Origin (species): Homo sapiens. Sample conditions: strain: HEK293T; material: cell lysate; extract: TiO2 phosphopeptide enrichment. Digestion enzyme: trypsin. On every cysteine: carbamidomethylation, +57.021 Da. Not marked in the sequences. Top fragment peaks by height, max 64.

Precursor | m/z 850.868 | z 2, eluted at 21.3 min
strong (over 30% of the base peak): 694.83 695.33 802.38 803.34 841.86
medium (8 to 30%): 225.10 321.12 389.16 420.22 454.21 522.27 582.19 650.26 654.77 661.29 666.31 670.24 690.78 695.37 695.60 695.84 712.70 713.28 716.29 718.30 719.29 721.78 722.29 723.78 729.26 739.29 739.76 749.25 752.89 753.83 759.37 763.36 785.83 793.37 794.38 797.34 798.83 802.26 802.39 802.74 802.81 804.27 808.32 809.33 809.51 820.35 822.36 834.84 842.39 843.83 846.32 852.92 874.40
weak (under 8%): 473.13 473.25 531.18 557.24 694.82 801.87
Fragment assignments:
mz,ion
841.86,p-18^2+
582.19,b4-18
759.37,y7
420.22,y4
874.40,y8
809.33,b6-18
801.87,p-98^2+
Top hit: ELNY[+79.9663]NLDTHTSTGR
Chance of being right: 60%
Neutral mass: 1699.721 Da